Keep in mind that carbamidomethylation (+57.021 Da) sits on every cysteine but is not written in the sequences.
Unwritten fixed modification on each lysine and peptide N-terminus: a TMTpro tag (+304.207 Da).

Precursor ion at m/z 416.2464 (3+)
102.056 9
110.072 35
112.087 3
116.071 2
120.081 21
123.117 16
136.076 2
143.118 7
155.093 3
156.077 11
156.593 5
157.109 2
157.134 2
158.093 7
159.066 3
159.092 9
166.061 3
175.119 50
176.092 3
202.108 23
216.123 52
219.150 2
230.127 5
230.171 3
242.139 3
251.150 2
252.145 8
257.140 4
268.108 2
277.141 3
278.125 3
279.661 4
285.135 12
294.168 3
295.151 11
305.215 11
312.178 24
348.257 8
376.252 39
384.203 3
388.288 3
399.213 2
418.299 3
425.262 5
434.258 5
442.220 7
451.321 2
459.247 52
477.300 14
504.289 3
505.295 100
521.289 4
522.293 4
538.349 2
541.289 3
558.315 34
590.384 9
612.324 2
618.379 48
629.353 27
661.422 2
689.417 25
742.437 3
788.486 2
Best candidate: AELAVFHR
Posterior probability: 99%
Molecular formula: C51[13C]7H92N14[15N]2O14; Species: Homo sapiens; Precursor neutral mass: 1245.717 Da; Residues whose order the peaks leave open: none
Peak annotations: [(505.295, "b2"), (459.247, "y3"), (175.119, "y1"), (618.379, "b3"), (376.252, "b1"), (110.072, "H immonium"), (558.315, "y4"), (629.353, "y5"), (689.417, "b4"), (312.178, "y2"), (120.081, "F immonium"), (477.300, "a2"), (285.135, "int. FH"), (305.215, "cleaved tag"), (295.151, "y2-NH3"), (102.056, "E immonium"), (590.384, "a3"), (348.257, "a1"), (442.220, "y3-NH3"), (158.093, "y1-NH3"), (230.127, "y3^2"), (156.593, "y2^2"), (257.140, "int. FH-CO"), (279.661, "y4^2"), (294.168, "y2-H2O"), (541.289, "y4-NH3"), (742.437, "y6"), (112.087, "R-NH3 immonium"), (384.203, "int. VFH"), (157.109, "y1-H2O"), (612.324, "y5-NH3"), (661.422, "a4"), (788.486, "b5")]

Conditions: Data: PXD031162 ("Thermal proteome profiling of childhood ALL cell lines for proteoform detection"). The sample comes from Homo sapiens. Cleaved with trypsin. Spectra were recorded on Q Exactive HF using HCD fragmentation.